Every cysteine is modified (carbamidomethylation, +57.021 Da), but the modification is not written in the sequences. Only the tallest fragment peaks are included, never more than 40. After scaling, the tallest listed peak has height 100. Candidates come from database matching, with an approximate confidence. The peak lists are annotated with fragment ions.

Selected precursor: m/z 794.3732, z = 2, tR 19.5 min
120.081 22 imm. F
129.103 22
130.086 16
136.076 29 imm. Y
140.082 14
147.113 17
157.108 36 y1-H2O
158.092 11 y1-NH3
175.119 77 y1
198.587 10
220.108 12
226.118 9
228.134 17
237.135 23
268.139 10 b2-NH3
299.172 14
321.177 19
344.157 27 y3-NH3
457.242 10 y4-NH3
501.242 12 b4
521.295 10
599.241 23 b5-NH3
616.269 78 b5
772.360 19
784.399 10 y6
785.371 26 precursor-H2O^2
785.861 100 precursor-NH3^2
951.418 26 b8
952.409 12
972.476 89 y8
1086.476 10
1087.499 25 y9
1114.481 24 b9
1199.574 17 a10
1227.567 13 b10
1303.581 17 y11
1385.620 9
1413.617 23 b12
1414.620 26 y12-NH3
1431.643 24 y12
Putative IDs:
  RQSEDSTFYLGER (confident)
PTMs: none; Calculated mass: 1586.7325 Da; Mass error: -0.4 ppm; Matched intensity: 76%; Bond coverage: 9 of 12; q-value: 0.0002; Source protein: Ceruloplasmin (CP, P00450); Protein positions: 720-732; Order not fixed by the main ion series: S3-E4, S6-T7, G11-E12

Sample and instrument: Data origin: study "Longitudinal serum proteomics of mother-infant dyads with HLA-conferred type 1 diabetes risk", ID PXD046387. This sample is of Homo sapiens origin. Peptides were generated by digestion with trypsin. Note that the data were acquired on Q Exactive HF with HCD fragmentation.